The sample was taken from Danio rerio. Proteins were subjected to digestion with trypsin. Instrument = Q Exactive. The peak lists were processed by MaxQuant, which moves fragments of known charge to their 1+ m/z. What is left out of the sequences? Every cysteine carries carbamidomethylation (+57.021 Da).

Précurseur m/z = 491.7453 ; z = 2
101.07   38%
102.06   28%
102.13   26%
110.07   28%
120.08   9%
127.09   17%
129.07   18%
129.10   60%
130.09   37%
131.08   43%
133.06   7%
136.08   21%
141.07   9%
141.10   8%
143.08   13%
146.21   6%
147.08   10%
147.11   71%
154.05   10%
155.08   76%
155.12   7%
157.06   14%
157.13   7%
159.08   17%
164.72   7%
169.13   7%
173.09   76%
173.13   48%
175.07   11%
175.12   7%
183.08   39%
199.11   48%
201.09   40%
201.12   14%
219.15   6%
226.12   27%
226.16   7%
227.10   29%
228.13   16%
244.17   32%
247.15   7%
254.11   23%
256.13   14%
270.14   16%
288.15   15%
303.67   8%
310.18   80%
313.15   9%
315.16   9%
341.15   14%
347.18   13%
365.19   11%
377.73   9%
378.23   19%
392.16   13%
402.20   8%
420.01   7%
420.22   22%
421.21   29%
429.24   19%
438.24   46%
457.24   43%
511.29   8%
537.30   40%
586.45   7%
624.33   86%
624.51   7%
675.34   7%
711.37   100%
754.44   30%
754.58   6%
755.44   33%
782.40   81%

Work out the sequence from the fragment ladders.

The uncharged mass of the precursor at m/z 491.7453 (2+) is 981.476 Da.

Reading the y ions from the C-terminus, with water plus a proton (19.018) as the start:
y1 147.11: +128.09 = K
y2 310.18: +163.07 = Y
y3 438.24: +128.06 = Q
y4 537.30: +99.06 = V
y5 624.33: +87.03 = S
y6 711.37: +87.04 = S
y7 782.40: +71.03 = A
From the last y ion up to MH+: 200.08 = tentatively A + E, order unknown

Reading, N- to C-terminus: [gap 200.08]ASSVQYK (unresolved stretches are given as masses).

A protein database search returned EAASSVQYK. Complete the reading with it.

Gap 200.08 -> EA (200.080)
The peptide's calculated mass is 981.477 Da.

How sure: secure, 99%
Marked peaks: 147.11 = y1, 310.18 = y2, 438.24 = y3, 537.30 = y4, 624.33 = y5, 711.37 = y6, 782.40 = y7, 201.09 = b2, 129.10 = y1-H2O, 130.09 = y1-NH3, 420.22 = y3-H2O, 421.21 = y3-NH3, 303.67 = y5-H2O^2+, 347.18 = y6-H2O^2+, 183.08 = b2-H2O, 254.11 = b3-H2O, 341.15 = b4-H2O, 102.06 = a1, 173.09 = a2, 131.08 = AS-CO internal, 141.07 = AS-H2O internal, 143.08 = AA internal, 147.08 = SS-CO internal, 157.06 = SS-H2O internal, 159.08 = AS internal, 175.07 = SS internal, 228.13 = VQ internal, 315.16 = SVQ internal, 402.20 = SSVQ internal, 101.07 = imm. Q, 136.08 = imm. Y